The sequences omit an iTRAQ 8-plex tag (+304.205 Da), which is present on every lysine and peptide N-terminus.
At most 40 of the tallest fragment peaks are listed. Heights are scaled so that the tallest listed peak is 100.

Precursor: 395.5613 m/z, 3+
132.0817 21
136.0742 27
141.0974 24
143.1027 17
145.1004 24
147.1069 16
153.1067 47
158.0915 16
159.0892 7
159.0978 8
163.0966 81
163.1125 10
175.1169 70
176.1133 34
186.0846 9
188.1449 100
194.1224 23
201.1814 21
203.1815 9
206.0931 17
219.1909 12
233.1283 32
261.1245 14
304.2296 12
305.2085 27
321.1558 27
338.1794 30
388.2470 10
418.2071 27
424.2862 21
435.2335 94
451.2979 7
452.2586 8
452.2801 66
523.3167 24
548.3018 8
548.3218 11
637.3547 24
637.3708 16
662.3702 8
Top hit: FANLPYR
Estimated probability: 99%
Other contenders: -
Intensity explained: 46%; Species: Thermococcus eurythermalis; Measured neutral mass: 1183.662 Da; Residues the ladder does not order: none
Assigned peaks: imm. Y 136.07 | y_1-NH3 158.09 | y_1 175.12 | internal PY-CO 233.13 | internal PY 261.12 | y_2-NH3 321.16 | y_2 338.18 | y_3-NH3 418.21 | a_1 424.29 | y_3 435.23 | b_1 452.28 | b_2 523.32 | y_4 548.32 | b_3 637.35 | y_5 662.37

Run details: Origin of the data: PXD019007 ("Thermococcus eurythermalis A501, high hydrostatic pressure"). Sample source (organism): Thermococcus eurythermalis. Experimental condition: strain: A501; material: cells; medium: Thermococcales rich medium; genome: CP008887-CP008888. Enzyme used for proteolysis: trypsin. The experiment used TripleTOF 5600 as its mass spectrometer.